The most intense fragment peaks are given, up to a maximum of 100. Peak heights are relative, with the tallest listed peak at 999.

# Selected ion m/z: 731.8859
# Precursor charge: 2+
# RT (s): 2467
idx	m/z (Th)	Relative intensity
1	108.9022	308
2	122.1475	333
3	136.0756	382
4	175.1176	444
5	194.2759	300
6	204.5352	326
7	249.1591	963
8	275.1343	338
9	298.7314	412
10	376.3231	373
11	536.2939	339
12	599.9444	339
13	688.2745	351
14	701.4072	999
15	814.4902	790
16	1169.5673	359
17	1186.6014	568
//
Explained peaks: 701.41 y7 | 249.16 a2 | 814.49 y8 | 1186.60 y11 | 175.12 y1 | 136.08 imm(Y) | 1169.57 y11-17 | 536.29 y10^2
Peptide call: YIDEQLAQKGAAR (90%)
PTMs: none | Theoretical neutral mass: 1461.7576 Da | Error: -0.2 ppm | Matched intensity: 61% | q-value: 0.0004 | Source protein: Bifunctional cytochrome P450/NADPH--P450 reductase (BATR1942_01195, A0ABN3Z921) | Taxon: Bacillus atrophaeus | Observed mass: 1461.757 Da

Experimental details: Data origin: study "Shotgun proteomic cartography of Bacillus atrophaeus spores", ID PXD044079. Biological source: Bacillus atrophaeus ATCC 9372. The sample: strain: ATCC 9372; material: spores; extract: SDS-PAGE single band, trypsin digest. Protease for the digest: trypsin. Instrument used: Q Exactive HF.